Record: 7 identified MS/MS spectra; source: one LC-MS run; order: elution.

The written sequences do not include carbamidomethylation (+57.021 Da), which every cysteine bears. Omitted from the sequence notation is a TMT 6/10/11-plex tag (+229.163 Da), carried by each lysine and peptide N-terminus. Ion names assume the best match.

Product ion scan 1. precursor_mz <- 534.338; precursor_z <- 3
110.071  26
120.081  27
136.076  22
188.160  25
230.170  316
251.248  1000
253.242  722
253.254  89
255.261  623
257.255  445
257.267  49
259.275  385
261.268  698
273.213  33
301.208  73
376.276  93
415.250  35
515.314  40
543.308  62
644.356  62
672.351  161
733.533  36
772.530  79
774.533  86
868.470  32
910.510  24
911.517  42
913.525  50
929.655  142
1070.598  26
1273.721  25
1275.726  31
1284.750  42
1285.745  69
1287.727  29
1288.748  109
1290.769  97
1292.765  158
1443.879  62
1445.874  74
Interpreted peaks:
ion	m/z
y1 +K	376.276
y2 +K	733.533
y4 +PV	929.655
b1 +A	301.208
b2 +N	415.250
b3 +Q	543.308
b4 +E	672.351
b6 +PV	868.470
a1	273.213
a3	515.314
a4	644.356
whole tag	230.170
Possible identities:
1) ANQEPVKK - high, 90%
Calculated mass: 1599.9917 Da; Explained intensity: 17%; From protein: Protein FAM183A (MGAL_10B083064, A0A8B6HMQ7); Taxon: Mytilus galloprovincialis; Precursor neutral mass: 1599.992 Da; Stretches of unproven order: P5-V6

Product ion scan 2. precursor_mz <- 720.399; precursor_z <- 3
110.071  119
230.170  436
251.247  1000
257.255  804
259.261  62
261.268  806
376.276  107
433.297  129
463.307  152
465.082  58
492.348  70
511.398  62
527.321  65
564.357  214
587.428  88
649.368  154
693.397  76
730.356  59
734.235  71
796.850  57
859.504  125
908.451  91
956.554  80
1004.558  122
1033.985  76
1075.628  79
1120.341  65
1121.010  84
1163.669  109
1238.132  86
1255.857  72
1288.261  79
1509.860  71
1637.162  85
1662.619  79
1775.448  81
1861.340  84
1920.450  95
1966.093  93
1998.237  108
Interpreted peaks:
ion	m/z
y1 +K	376.276
y2 +S	463.307
y3 +T	564.357
y4 +E	693.397
b1 +K	587.428
whole tag	230.170
Possible identities:
1) KLFNSDTSDETSK - high, 90%
Calculated mass: 2158.1726 Da; Explained intensity: 17%; From protein: Sarcolemmal membrane-associated protein (MGAL_10B075271, A0A8B6FWP6); Taxon: Mytilus galloprovincialis; Precursor neutral mass: 2158.175 Da; Stretches of unproven order: L2-D9

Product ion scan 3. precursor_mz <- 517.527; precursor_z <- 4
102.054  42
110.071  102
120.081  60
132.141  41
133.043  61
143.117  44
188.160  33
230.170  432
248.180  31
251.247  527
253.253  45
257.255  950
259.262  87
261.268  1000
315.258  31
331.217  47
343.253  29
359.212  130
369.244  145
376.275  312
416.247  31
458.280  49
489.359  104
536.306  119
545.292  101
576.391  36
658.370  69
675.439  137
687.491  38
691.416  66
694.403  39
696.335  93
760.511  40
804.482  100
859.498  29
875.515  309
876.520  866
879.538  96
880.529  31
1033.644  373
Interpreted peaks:
ion	m/z
y1 +K	376.275
y2 +C	536.306
y3 +C	696.335
b4-NH3	694.403
immonium E	102.054
immonium F	120.081
immonium C(cam)	133.043
whole tag	230.170
Possible identities:
1) RPLDFDRELCCK - high, 90%
Calculated mass: 2066.0807 Da; Explained intensity: 17%; From protein: Myosin VII (MGAL_10B076755, A0A8B6H951); Taxon: Mytilus galloprovincialis; Precursor neutral mass: 2066.079 Da; Stretches of unproven order: R1-L9

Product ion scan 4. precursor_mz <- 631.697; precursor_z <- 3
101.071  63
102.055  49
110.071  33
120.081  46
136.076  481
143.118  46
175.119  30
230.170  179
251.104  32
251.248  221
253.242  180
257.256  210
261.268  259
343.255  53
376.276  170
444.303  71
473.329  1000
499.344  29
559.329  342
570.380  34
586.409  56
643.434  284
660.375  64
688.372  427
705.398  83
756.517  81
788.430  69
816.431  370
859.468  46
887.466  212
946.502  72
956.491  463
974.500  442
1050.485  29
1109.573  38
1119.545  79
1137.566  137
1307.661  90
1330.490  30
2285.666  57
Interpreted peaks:
ion	m/z
y1 +K	376.276
y2 +P	473.329
y3 +L	586.409
y4 +G	643.434
y5 +L	756.517
b1 +L	343.255
b2 +T	444.303
b3 +D	559.329
b4 +E	688.372
b5 +Q	816.431
b6 +A	887.466
b7 +S	974.500
b8 +Y	1137.566
b10 +LG	1307.661
b7-H2O	956.491
b8-H2O	1119.545
a4	660.375
a5	788.430
a6	859.468
a7	946.502
a8	1109.573
int SY	251.104
immonium Q	101.071
immonium E	102.055
immonium Y	136.076
whole tag	230.170
Possible identities:
1) LTDEQASYLGLPK - very high, 99%
Calculated mass: 1892.0661 Da; Explained intensity: 81%; From protein: Adenosylhomocysteinase (MGAL_10B091492, A0A8B6DSL8); Taxon: Mytilus galloprovincialis; Precursor neutral mass: 1892.069 Da; Stretches of unproven order: none

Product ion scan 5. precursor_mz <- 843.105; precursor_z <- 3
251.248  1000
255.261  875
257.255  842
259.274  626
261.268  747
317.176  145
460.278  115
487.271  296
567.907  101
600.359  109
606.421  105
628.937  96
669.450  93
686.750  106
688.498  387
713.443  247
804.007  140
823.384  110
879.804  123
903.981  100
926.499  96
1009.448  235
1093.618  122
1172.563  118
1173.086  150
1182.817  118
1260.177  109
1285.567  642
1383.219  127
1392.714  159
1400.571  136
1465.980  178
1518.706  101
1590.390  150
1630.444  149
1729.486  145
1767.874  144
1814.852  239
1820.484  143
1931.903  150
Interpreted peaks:
ion	m/z
y7	823.384
y9 +GE	1009.448
y11 +FE	1285.567
y12 +D	1400.571
y14 +GK	1814.852
b3 +GAE	487.271
b4 +I	600.359
b5 +L	713.443
Possible identities:
1) GAEILGKDFEGEWGQYGGR - high, 90%
Calculated mass: 2526.2909 Da; Explained intensity: 21%; From protein: Myosin VI (MGAL_10B023042, A0A8B6H0Z6); Taxon: Mytilus galloprovincialis; Precursor neutral mass: 2526.293 Da; Stretches of unproven order: G1-E3, G6-K7, F9-E10, G11-E12, W13-R19

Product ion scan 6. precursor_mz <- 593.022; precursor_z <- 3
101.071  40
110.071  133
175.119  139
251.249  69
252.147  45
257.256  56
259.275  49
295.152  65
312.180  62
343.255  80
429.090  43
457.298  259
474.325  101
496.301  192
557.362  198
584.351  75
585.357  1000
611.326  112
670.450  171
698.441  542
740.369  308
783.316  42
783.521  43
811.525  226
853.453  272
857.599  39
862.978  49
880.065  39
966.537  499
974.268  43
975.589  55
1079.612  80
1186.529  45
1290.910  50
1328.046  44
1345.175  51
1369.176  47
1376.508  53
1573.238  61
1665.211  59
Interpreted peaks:
ion	m/z
y1 +R	175.119
y2 +H	312.180
y4 +AI	496.301
y5 +D	611.326
y6 +E	740.369
y7 +L	853.453
y8 +L	966.537
y9 +I	1079.612
b1 +I	343.255
b2 +N	457.298
b3 +Q	585.357
b4 +I	698.441
b5 +I	811.525
y2-NH3	295.152
a3	557.362
a4	670.450
immonium Q	101.071
immonium H	110.071
Possible identities:
1) INQIILLEDAIHR - very high, 99%
Calculated mass: 1776.0461 Da; Explained intensity: 79%; From protein: Cilia- and flagella-associated protein 43 (MGAL_10B058930, A0A8B6DYY6); Taxon: Mytilus galloprovincialis; Precursor neutral mass: 1776.044 Da; Stretches of unproven order: A10-I11

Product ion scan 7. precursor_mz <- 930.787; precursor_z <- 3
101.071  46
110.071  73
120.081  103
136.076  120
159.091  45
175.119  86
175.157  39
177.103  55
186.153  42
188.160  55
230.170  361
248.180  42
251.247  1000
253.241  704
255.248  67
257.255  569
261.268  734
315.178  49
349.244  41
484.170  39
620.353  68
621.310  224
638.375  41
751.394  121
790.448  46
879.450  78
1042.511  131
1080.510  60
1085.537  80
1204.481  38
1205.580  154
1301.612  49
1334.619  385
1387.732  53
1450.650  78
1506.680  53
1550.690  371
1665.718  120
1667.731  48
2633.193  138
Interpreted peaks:
ion	m/z
y1 +R	175.119
y6	620.353
y7 +M	751.394
y8 +Q	879.450
y9 +Y	1042.511
y10 +Y	1205.580
y11 +E	1334.619
y13 +TD	1550.690
y14 +D	1665.718
y16^2 +FK	1085.537
b3 +FED	621.310
a1	349.244
immonium Q	101.071
immonium F	120.081
immonium Y	136.076
whole tag	230.170
Possible identities:
1) FEDFKDTDEYYQMGALGFR - very high, 99%
Calculated mass: 2789.3413 Da; Explained intensity: 38%; Precursor neutral mass: 2789.339 Da; Stretches of unproven order: F1-D3, F4-K5, T7-D8, G14-F18

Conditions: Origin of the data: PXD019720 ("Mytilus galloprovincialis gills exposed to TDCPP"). Sample species: Mytilus galloprovincialis. Gill proteins extracted in urea/thiourea/CHAPS, pooled (4 gills), acetone-precipitated, reduced, alkylated, trypsin-digested, TMT6plex-labelled, high-pH reversed-phase fractionated (8 fractions); nanoLC-MS/MS on an LTQ Orbitrap Elite. Sample details: run type: fraction series; material: gills; mixed conditions: control, solvent control (acetone) and TDCPP 10 µg/L at 7 and 28 days; extract: high pH reversed-phase peptide fraction; fraction: fraction 5. Cleavage enzyme: trypsin. Tandem mass spectra were obtained on LTQ Orbitrap Elite.